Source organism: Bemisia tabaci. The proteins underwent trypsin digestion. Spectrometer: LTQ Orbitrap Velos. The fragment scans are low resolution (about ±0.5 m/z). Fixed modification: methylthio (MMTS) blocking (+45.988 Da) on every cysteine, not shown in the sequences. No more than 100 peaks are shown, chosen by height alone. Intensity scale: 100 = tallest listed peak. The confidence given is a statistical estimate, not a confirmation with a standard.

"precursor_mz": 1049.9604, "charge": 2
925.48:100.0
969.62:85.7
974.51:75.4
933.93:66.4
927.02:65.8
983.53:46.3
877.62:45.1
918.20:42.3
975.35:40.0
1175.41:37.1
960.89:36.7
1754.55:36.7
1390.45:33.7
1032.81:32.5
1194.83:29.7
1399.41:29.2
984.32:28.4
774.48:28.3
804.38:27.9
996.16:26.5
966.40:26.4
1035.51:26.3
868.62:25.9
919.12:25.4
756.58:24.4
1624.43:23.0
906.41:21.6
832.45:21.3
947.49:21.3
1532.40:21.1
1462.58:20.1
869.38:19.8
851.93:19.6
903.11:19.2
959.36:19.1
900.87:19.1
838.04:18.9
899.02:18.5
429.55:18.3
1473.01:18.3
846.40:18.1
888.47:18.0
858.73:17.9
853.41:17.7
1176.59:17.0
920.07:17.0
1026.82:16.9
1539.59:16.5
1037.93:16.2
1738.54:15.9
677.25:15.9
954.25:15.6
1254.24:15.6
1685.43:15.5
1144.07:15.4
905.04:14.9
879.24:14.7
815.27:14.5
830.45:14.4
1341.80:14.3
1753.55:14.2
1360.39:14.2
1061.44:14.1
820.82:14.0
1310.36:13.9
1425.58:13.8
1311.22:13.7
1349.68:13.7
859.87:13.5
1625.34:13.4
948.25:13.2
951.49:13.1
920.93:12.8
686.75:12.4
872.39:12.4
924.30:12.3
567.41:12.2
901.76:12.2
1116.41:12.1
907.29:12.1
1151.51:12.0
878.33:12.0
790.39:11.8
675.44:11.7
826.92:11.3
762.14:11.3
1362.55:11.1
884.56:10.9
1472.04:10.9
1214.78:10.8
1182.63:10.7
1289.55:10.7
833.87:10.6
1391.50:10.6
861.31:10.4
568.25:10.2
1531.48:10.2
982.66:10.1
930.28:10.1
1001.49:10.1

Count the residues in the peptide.
17 residues long.

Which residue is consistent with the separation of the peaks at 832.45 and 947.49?
A residue mass of 115.03, that of aspartate (D), matches the observed gap of 115.04.

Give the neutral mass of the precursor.
2097.906 Da, the result of (m/z minus 1.00728) times 2.

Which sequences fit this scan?
YKYICDDLDNTFSELVD (probable, 90%)

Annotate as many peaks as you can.
* 924.30 = y8
* 1531.48 = y13
* 832.45 = b6
* 947.49 = b7 +D
* 1175.41 = b9 +LD
* 1289.55 = b10 +N
* 1390.45 = b11 +T
* 1753.55 = b14 +FSE
* 877.62 = b14²⁺
* 933.93 = b15²⁺ +L
* 983.53 = b16²⁺ +V
* 906.41 = y8-H2O
* 815.27 = b6-NH3
* 930.28 = b7-NH3
* 804.38 = a6
* 907.29 = y8-H2O 13C
* 1176.59 = b9 13C
* 1391.50 = b11 13C

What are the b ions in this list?
b6, b7, b9, b10, b11, b14, b15 and b16.

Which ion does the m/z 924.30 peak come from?
You are looking at y8 at m/z 924.30, which corresponds to the last 8 residues (NTFSELVD), charge 1+.